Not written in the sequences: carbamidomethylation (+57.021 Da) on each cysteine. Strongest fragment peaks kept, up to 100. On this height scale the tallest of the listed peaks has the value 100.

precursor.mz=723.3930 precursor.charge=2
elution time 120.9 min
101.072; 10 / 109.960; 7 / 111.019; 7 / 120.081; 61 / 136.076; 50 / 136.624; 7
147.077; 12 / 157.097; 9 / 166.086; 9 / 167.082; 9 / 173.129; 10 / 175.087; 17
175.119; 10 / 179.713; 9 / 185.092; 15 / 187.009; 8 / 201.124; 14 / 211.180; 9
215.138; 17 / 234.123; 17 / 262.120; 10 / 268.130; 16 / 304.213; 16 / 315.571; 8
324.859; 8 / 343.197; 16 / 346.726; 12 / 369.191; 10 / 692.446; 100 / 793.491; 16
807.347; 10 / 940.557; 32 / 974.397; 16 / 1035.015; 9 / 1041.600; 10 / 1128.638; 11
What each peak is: 692.446: y6, 120.081: imm. F, 136.076: imm. Y, 940.557: y8, 793.491: y7, 185.092: int. PS, 346.726: y6²⁺, 1128.638: y10, 175.119: y1, 1041.600: y9, 157.097: int. PS-CO, 167.082: int. PS-H2O
Hits:
* GYPSTFTPPPLLR - 99%
Theoretical neutral mass: 1444.7715 Da | Precursor error: -0.0 ppm | Organism: Homo sapiens | Neutral mass: 1444.771 Da | Cleavage: one end was not made by the enzyme | Order not shown by the fragments: G1-P3, P8-L12

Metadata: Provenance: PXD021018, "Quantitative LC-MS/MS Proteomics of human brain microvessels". Source species: Homo sapiens. Label-free quantitative proteomics of microvessels isolated from human brain samples to measure drug-metabolizing enzymes, transporters and other proteins for use in physiologically based pharmacokinetic models. The samples are individual donor brains. Experimental condition: material: brain microvessels; extract: tryptic peptides (FASP). Proteins were proteolysed with trypsin. Fragmentation was carried out by HCD, with Q Exactive HF as the instrument.